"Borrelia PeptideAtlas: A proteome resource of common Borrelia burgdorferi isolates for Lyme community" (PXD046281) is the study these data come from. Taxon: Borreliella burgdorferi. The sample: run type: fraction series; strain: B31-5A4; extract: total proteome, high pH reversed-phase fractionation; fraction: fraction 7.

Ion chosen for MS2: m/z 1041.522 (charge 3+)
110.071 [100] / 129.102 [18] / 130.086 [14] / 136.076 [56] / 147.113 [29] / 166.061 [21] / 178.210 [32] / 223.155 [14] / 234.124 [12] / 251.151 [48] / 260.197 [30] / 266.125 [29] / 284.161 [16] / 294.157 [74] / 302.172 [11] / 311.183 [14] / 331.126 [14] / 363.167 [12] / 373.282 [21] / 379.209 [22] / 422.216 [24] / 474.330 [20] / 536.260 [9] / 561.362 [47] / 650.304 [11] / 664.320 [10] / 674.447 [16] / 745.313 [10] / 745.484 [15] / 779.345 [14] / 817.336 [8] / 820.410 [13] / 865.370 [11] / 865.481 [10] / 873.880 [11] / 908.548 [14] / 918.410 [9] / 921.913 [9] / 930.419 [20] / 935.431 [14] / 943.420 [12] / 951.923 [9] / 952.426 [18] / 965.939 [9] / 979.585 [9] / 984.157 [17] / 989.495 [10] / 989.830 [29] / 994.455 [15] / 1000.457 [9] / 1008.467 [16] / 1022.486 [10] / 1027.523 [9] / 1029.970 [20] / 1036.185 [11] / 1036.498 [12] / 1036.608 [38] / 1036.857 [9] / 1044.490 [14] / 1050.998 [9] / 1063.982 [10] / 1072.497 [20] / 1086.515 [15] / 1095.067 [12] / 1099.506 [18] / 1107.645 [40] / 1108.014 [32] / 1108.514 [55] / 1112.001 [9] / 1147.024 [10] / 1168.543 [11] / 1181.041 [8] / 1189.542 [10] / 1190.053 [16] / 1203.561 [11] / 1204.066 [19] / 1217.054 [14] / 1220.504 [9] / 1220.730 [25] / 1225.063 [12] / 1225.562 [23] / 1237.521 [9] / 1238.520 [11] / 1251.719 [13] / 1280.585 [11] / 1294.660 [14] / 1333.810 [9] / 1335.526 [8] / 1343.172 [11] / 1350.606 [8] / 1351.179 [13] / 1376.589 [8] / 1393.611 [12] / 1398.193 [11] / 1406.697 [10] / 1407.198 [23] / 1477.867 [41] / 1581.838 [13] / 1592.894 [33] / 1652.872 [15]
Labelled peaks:
110.071  imm. H
136.076  imm. Y
1108.514  b21++ isotope
561.362  y5
1477.867  y15
1107.645  y11
1036.608  y10
1592.894  y16
1108.014  b21++
260.197  y2
147.113  y1
989.830  y28+++
266.125  HQ internal
1220.730  y12
1225.562  b23++ isotope
1407.198  y27-NH3++
373.282  y3
1072.497  b20++
474.330  y4
1099.506  b21-NH3++
952.426  b17++ isotope
129.102  y1-H2O
674.447  y6
1190.053  b22++ isotope
284.161  IST-H2O internal
1008.467  b18++
745.484  y7
935.431  b8
130.086  y1-NH3
908.548  y8
1294.660  y25++
820.410  b7
1225.063  b23++
1393.611  b12
363.167  AGAY internal
302.172  IST internal
1343.172  y26-NH3++
865.481  y17++
1063.982  b20-NH3++
1406.697  y27-H2O++
1189.542  b22++
918.410  b8-NH3
951.923  b17++
1333.810  y13
979.585  y9
1376.589  b12-NH3
1181.041  b22-NH3++
Proposed peptides:
1. (+42.01)-IHQNN(+0.98)GLDTENNHN(+0.98)GSLLAGAYAISTLIK | 55%
2. (+42.01)-IHQ(+0.98)NNGLDTENNHN(+0.98)GSLLAGAYAISTLIK | 30%
3. (+42.01)-IHQN(+0.98)NGLDTENNHN(+0.98)GSLLAGAYAISTLIK | 15%
These differ only in where the modification sits.
Neutral mass: 3121.544 Da